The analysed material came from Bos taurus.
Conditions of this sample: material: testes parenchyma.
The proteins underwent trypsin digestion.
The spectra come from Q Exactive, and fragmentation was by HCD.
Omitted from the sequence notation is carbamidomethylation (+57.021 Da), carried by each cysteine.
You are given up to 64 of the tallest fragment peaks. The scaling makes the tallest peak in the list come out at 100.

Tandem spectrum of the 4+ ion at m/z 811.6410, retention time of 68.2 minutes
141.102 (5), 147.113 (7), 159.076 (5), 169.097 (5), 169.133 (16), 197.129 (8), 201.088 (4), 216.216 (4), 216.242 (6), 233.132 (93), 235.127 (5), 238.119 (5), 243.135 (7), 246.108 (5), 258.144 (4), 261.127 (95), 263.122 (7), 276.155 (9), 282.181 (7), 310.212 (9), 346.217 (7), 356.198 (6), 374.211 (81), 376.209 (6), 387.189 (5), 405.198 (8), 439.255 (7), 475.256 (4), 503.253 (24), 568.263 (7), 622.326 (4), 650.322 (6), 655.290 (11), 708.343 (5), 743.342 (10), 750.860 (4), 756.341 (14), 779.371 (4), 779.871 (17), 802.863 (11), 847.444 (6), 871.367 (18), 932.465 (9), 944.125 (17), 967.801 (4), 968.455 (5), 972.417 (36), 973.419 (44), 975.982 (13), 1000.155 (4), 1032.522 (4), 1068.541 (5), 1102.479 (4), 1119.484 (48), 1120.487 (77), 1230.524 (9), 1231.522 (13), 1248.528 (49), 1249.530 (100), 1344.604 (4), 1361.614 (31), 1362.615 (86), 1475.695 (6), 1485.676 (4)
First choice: TGSPAPSADHVQEASDPSLQALESHQDDILK
Assignment confidence: weak
Matched peaks:
141.102 5 ?
147.113 7 y1
159.076 5 b2
169.097 5 ?
169.133 16 ?
197.129 8 ?
201.088 4 ?
216.216 4 ?
216.242 6 ?
233.132 93 ?
235.127 5 ?
238.119 5 ?
243.135 7 ?
246.108 5 b3
258.144 4 ?
261.127 95 ?
263.122 7 ?
276.155 9 ?
282.181 7 ?
310.212 9 ?
346.217 7 ?
356.198 6 ?
374.211 81 ?
376.209 6 ?
387.189 5 ?
405.198 8 ?
439.255 7 ?
475.256 4 ?
503.253 24 ?
568.263 7 ?
622.326 4 ?
650.322 6 ?
655.290 11 ?
708.343 5 ?
743.342 10 ?
750.860 4 ?
756.341 14 ?
779.371 4 ?
779.871 17 ?
802.863 11 ?
847.444 6 y15++
871.367 18 ?
932.465 9 ?
944.125 17 y26+++
967.801 4 y27+++
968.455 5 ?
972.417 36 ?
973.419 44 ?
975.982 13 ?
1000.155 4 y28+++
1032.522 4 ?
1068.541 5 ?
1102.479 4 ?
1119.484 48 ?
1120.487 77 ?
1230.524 9 ?
1231.522 13 ?
1248.528 49 ?
1249.530 100 ?
1344.604 4 ?
1361.614 31 ?
1362.615 86 ?
1475.695 6 ?
1485.676 4 ?
Another precursor seems to contribute: M(ox)LLEFTDTSYEEK, charge 2, m/z 811.37; its peaks: 261.127 [b2], 276.155 [y2], 374.211 [b3], 405.198 [y3], 503.253 [b4], 568.263 [y4], 650.322 [b5], 655.290 [y5], 756.341 [y6], 871.367 [y7], 972.417 [y8], 1119.484 [y9], 1248.528 [y10], 1361.614 [y11]